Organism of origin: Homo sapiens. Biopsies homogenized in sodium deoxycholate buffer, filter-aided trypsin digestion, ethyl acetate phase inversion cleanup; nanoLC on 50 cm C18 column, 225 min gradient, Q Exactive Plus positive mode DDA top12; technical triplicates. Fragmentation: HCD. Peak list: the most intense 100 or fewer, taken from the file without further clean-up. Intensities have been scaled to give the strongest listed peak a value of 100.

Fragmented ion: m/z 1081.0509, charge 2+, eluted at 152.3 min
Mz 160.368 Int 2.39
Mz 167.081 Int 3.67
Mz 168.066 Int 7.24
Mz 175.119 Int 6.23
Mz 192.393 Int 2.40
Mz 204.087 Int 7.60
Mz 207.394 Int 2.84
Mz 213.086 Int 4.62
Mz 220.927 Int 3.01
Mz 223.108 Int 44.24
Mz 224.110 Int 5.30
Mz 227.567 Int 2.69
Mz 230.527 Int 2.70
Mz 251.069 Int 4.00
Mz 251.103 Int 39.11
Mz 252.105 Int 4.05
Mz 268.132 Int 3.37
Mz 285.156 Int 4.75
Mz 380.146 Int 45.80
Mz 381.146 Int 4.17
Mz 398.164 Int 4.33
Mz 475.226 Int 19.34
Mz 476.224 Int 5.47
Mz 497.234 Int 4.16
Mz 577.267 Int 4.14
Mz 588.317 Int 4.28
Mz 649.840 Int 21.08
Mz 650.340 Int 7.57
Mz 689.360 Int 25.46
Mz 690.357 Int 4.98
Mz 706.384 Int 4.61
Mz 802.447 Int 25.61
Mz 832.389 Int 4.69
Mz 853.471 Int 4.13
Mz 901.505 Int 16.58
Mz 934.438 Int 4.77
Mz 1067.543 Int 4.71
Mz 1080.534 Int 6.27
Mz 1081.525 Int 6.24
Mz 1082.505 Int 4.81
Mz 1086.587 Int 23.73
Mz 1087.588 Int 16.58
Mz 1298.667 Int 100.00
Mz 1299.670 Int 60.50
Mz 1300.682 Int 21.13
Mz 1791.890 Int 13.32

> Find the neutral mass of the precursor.
Multiplying (m/z − 1.00728) by 2 gives a neutral mass of 2160.087 Da.

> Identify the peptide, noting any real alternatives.
LEKSYELPDGQVITIGNER (0.90)

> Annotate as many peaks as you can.
175.119,y1
213.086,int PD
223.108,int SY-CO
224.110,int SY-CO isotope
251.103,int SY
252.105,int SY isotope
285.156,int GQV
380.146,int SYE
381.146,int SYE isotope
475.226,y4
497.234,int PDGQV
588.317,y5
649.840,y12^2+
650.340,y12^2+ isotope
689.360,y6
706.384,y13^2+
802.447,y7
901.505,y8
1086.587,y10
1087.588,y10 isotope
1298.667,y12
1299.670,y12 isotope
1300.682,y12 2nd isotope

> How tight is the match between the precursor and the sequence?
m/z (calc) = 1081.0604; error = -8.8 ppm.